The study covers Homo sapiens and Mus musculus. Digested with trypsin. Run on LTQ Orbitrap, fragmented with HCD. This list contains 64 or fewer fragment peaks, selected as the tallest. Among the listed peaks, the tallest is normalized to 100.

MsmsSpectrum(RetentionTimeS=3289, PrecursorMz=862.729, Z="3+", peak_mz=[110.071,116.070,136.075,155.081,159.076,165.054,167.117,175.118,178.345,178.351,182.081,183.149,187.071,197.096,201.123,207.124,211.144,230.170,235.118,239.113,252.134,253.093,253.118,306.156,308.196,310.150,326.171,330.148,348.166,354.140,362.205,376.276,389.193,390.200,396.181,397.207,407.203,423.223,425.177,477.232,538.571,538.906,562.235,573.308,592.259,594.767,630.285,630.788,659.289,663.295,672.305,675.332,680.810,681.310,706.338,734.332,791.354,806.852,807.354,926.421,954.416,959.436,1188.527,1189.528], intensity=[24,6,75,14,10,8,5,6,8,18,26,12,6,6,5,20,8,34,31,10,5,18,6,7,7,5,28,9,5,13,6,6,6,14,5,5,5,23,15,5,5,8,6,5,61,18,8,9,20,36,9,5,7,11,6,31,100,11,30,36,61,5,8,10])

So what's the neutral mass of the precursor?
Computed: 2585.165 Da. Method: (m/z − 1.00728) × 3.

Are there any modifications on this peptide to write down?
Reportable modification: yes; a TMT 6/10/11-plex tag on the N-terminus and carbamidomethylation on C1.

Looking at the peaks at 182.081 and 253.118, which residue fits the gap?
The residue mass of alanine (A) is 71.037, which matches the gap of 71.037.

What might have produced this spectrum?
(tmt)-C(cam)SDAAGYPHATHDLEGPPLDAY
Probability correct: 0.99
Not ruled out: none close

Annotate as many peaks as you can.
791.354 b6 | 136.075 immonium Y | 954.416 b7 | 592.259 b3 | 663.295 b4 | 926.421 a7 | 230.170 whole tag | 235.118 internal PH | 734.332 b5 | 326.171 internal PLD | 182.081 y1 | 110.071 immonium H | 423.223 internal PPLD | 207.124 internal PH-CO | 659.289 internal PHATHD | 253.093 internal HD | 594.767 b9 2+ | 425.177 internal ATHD | 155.081 internal GP | 390.200 b1 | 354.140 internal THD | 183.149 internal PL-CO | 681.310 b11 2+ M+1 | 806.852 b13 2+ | 1189.528 b9 M+1 | 239.113 internal TH | 159.076 internal DA-CO | 630.788 b10 2+ M+1 | 1188.527 b9 | 211.144 internal PL | 630.285 b10 2+ | 308.196 internal PPL | 306.156 internal PHA | 680.810 b11 2+ | 706.338 a5 | 362.205 a1 | 253.118 y2 | 187.071 internal DA | 397.207 internal LEGP | 477.232 b2 | 675.332 y6 | 310.150 internal HAT | 407.203 internal PHAT | 252.134 internal GPP

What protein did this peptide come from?
Poly(rC)-binding protein 1 (PCBP1, Q15365, Homo sapiens), residues 201 to 222.

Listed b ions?
b1, b2, b3, b4, b5, b6, b7, b9, b10, b11 and b13.